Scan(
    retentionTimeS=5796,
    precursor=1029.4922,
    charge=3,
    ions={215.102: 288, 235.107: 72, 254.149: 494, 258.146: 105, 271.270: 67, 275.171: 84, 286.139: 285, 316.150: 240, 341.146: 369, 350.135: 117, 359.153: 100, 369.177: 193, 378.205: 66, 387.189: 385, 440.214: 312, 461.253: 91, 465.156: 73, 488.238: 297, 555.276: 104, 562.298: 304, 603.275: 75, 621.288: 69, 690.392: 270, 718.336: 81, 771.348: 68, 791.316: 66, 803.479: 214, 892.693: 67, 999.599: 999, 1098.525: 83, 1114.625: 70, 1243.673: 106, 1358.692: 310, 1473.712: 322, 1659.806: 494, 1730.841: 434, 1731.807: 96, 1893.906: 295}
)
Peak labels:
m/z 275.17: y2
m/z 461.25: y3
m/z 562.30: y4
m/z 690.39: y5
m/z 803.48: y6
m/z 999.60: y8
m/z 1114.63: y9
m/z 1243.67: y10
m/z 1358.69: y11
m/z 1473.71: y12
m/z 1659.81: y13
m/z 1730.84: y14
m/z 1893.91: y15
m/z 387.19: b4
m/z 621.29: b6
m/z 258.15: y2-NH3
m/z 254.15: b3-H2O
m/z 369.18: b4-H2O
m/z 440.21: b5-H2O
m/z 603.28: b6-H2O
m/z 215.10: int. VD
m/z 235.11: int. AY
m/z 286.14: int. VDA
m/z 316.15: int. TVD
m/z 350.14: int. DAY
m/z 359.15: int. DGSV
m/z 378.21: int. TLY
Proposed peptides:
#1 ATVDAYDGSVTLYAWDDEDPVLKTWQK (confidence 0.99)
Chemical formula: C140H204N32O47 | Monoisotopic mass: 3085.4557 Da | Explained intensity: 83% | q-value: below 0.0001 | Residues the ladder does not order: A1-D4, A5-Y6, D7-L12, P20-V21, Q26-K27

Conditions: The sample was obtained from Microbacterium sp. Proteins were proteolysed with trypsin. Spectra from Q Exactive HF.